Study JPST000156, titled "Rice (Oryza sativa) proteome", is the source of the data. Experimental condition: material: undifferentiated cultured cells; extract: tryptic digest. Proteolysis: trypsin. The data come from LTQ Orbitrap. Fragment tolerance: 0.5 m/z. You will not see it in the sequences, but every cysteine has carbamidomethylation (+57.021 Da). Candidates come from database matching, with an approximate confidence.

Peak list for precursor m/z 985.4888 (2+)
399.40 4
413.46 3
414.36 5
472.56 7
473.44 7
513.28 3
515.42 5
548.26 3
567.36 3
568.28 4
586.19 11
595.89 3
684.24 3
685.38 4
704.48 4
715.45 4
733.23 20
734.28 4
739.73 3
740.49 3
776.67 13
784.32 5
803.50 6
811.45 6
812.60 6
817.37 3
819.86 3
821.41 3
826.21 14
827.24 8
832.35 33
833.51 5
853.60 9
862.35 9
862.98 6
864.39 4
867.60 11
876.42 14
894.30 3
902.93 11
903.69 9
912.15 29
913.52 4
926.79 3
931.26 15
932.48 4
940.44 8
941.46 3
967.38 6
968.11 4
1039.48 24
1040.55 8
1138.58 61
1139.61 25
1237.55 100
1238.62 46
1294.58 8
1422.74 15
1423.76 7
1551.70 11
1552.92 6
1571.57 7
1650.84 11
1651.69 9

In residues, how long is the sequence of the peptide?
It contains 18 residues.

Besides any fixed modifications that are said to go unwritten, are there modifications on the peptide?
No modification to report.

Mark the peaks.
548.26 (y5); 733.23 (y7); 832.35 (y8); 931.26 (y9); 1571.57 (y15); 864.39 (y16^2); 567.36 (b5); 811.45 (b7); 940.44 (b8); 1039.48 (b9); 1138.58 (b10); 1237.55 (b11); 1294.58 (b12); 1422.74 (b13); 1551.70 (b14); 776.67 (b14^2); 1650.84 (b15); 826.21 (b15^2); 876.42 (b16^2); 913.52 (y9-18); 867.60 (b16-18^2); 902.93 (b17-18^2); 912.15 (b17^2 or a8); 734.28 (y7 iso1); 833.51 (y8 iso1); 941.46 (b8 iso1); 1040.55 (b9 iso1); 1139.61 (b10 iso1); 1238.62 (b11 iso1); 1423.76 (b13 iso1); 1651.69 (b15 iso1)

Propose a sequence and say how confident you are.
LERPAEDEVVVGQEVTAE (secure, 99%)

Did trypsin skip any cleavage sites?
None present.